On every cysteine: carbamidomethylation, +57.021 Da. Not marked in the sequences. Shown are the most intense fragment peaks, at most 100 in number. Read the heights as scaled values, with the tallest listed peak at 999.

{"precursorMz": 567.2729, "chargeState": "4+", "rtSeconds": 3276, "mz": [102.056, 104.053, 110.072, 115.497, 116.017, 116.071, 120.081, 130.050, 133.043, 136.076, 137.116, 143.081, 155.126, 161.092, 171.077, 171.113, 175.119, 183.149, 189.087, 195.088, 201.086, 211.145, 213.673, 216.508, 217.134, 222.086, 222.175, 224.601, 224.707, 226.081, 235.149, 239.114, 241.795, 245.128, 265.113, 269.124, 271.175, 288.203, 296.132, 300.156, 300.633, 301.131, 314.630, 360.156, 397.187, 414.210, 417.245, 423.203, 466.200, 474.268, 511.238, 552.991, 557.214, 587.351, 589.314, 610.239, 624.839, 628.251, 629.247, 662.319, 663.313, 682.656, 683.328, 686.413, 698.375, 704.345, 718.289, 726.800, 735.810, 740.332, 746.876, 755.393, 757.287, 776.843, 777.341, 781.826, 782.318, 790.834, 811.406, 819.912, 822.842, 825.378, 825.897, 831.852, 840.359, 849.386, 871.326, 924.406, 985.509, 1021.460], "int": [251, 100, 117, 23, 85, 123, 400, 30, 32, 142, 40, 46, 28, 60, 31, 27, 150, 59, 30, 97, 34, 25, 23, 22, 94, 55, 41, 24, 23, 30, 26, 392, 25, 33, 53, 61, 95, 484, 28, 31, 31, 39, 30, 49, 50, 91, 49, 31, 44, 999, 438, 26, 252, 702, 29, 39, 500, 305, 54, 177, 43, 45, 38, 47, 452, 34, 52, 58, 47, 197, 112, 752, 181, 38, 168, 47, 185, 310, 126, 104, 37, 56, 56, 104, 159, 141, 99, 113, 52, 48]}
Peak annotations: 102.056 [imm. E]; 110.072 [imm. H]; 120.081 [imm. F]; 133.043 [imm. C(cam)]; 136.076 [imm. Y]; 171.113 [internal LG]; 175.119 [y1]; 195.088 [internal HG]; 201.086 [internal AE]; 239.114 [b2]; 271.175 [y2-NH3]; 288.203 [y2]; 296.132 [b3]; 300.156 [internal LGE]; 314.630 [b6 2+]; 397.187 [b4]; 417.245 [y3]; 474.268 [y4]; 557.214 [b5]; 587.351 [y5]; 610.239 [b6-H2O]; 624.839 [y10 2+]; 628.251 [b6]; 686.413 [y6]; 698.375 [y11 2+]; 718.289 [b12-NH3 2+]; 726.800 [b12 2+]; 746.876 [y12-NH3 2+]; 755.393 [y12 2+]; 757.287 [b7]; 781.826 [b13-H2O 2+]; 782.318 [b13-NH3 2+]; 790.834 [b13 2+]; 811.406 [y13-NH3 2+]; 819.912 [y13 2+]; 831.852 [b14-NH3 2+]; 840.359 [b14 2+]; 871.326 [b8]
First choice: THGTCAENFYRDQVLGELR
Probability correct: 0.99
PTMs: only the fixed ones
Theoretical neutral mass: 2265.0597 Da
Explained intensity: 71%
Protein: Zinc finger HIT domain-containing protein 2 (ZNHIT2, Q9UHR6)
Organism: Homo sapiens
Order not fixed by the main ion series: T1-H2, Y10-D12

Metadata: Species sampled: Homo sapiens. Sample conditions: extract: whole proteome; method: triplex SILAC (light/medium/heavy), basic reversed-phase fractionation, Q Exactive; silac mix: light DMSO, medium lenalidomide 1 uM, heavy lenalidomide 10 uM; fraction: 03. Proteins were proteolysed with trypsin. MS/MS fragmentation: HCD.